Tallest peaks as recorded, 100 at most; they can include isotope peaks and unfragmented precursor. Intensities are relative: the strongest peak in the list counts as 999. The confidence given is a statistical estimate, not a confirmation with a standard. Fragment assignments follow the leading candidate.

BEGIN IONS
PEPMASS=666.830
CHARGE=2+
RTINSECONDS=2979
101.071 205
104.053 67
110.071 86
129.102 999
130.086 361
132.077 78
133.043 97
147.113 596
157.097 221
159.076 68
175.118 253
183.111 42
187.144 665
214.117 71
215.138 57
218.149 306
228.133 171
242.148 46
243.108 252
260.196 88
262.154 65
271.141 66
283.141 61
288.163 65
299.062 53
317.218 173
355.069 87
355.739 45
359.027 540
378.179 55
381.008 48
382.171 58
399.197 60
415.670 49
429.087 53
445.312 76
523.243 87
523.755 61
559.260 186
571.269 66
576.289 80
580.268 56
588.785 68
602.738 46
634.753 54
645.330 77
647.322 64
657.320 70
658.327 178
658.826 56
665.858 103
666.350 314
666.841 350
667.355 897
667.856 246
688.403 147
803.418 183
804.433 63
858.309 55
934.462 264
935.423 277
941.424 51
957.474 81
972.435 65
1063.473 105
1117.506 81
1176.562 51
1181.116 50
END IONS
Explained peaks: y1+ 147.11; y2+ 218.15; y3+ 317.22; y4+ 445.31; y6+ 688.40; y7+ 803.42; y8+ 934.46; y10+ 1176.56; y10++ 588.79; b1+ 157.10; b2+ 271.14; b3+ 399.20; y1-NH3+ 130.09; y10-NH3++ 580.27; b3-NH3+ 382.17; a1+ 129.10; internal NQ 243.11; imm Q 101.07; imm M 104.05
What it could be:
* [Carbamyl]-LNQMDQDKVAK (prob. 0.99)
Modified residues: carbamylation on the N-terminus; Theoretical neutral mass: 1331.6503 Da; Bond coverage: 9 of 10; Measured neutral mass: 1331.645 Da

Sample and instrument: The biological material was derived from Homo sapiens. The sample: material: cultured cells; fraction: HILIC fraction 12. Protein cleavage by trypsin. The fragments were produced by HCD.